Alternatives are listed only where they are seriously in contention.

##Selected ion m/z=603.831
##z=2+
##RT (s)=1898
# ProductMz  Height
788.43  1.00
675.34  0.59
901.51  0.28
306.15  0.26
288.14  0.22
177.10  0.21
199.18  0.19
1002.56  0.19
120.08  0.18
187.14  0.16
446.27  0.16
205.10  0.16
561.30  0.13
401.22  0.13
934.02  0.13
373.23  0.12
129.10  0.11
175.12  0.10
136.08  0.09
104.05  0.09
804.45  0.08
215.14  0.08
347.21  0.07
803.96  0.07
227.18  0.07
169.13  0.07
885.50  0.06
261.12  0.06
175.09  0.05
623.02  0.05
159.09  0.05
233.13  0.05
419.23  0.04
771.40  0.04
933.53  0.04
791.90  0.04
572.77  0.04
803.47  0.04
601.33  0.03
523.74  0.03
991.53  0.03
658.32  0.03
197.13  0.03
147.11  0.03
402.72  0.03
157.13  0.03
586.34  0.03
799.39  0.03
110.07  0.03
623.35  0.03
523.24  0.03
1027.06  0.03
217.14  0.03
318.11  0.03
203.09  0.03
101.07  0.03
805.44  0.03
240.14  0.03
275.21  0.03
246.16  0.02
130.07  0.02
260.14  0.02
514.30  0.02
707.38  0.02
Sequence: GFTILNDVTAR [confident]
Molecular formula: C53H87N15O17
Monoisotopic mass: 1205.6404 Da
Explained intensity: 70%
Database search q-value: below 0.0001
Source protein: 5-oxopent-3-ene-1,2,5-tricarboxylate decarboxylase (hpcE, Q6M0X4)
Position in protein: 84-94
Species: Methanococcus maripaludis
Annotated peaks: y(1) (175.12) | y(2) (246.16) | y(3) (347.21) | y(4) (446.27) | y(5) (561.30) | y(6) (675.34) | y(7) (788.43) | y(8) (901.51) | y(9) (1002.56) | b(2) (205.10) | b(3) (306.15) | b(4) (419.23) | y(6)-17 (658.32) | y(7)-17 (771.40) | b(3)-18 (288.14) | b(4)-18 (401.22) | b(5)-18 (514.30) | a(2) (177.10) | int. TI-28 (187.14) | int. TI-18 (197.13) | int. IL-28 (199.18) | int. TI (215.14) | int. IL (227.18) | imm F (120.08)

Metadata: Species listed for the study: Nitratidesulfovibrio vulgaris str. Hildenborough and Methanococcus maripaludis S2. Conditions of this sample: material: whole cells; medium: CCMA medium, anaerobic, 37 °C; time: stationary phase. Protein digestion was performed with trypsin. Fragment spectra were generated by HCD and measured on Orbitrap Exploris 480.